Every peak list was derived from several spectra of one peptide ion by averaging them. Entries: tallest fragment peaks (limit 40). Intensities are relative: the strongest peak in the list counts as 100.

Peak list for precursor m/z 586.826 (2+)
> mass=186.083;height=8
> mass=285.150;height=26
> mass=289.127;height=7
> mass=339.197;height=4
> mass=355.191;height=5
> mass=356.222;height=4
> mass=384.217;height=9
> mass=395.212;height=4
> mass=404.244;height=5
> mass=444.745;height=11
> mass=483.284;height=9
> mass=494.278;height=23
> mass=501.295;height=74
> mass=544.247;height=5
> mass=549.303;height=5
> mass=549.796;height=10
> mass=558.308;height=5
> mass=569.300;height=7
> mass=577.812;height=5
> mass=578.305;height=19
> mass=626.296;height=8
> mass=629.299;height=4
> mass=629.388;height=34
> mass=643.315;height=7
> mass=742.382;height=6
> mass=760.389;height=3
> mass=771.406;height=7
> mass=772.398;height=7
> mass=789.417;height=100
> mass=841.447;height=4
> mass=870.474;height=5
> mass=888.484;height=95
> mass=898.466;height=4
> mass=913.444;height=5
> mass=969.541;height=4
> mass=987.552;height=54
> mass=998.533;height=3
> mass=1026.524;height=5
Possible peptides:
1) GQVVC(cam)KPGSLK, 99%
PTMs: carbamidomethylation on C5; Calculated monoisotopic mass: 1171.6383 Da; Bond coverage: 9 of 10; Residues the ladder does not order: G8-S9
Fragment matches:
186.08 b2
285.15 b3
289.13 internal-C(cam)K
355.19 internal-PGSL
356.22 a4
384.22 b4
395.21 y7^2
404.24 y4
444.75 y8^2
483.28 y5-H2O
494.28 y9^2
501.30 y5
544.25 b5
549.30 y10-H2O^2
549.80 y10-NH3^2
558.31 y10^2
577.81 p-H2O^2
578.31 p-NH3^2
629.39 y6
771.41 y7-H2O
772.40 y7-H2O+i
789.42 y7
870.47 y8-H2O
888.48 y8
913.44 b9
969.54 y9-H2O
987.55 y9
998.53 a10
1026.52 b10

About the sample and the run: The sample was taken from Zea mays. Fragmentation = CID.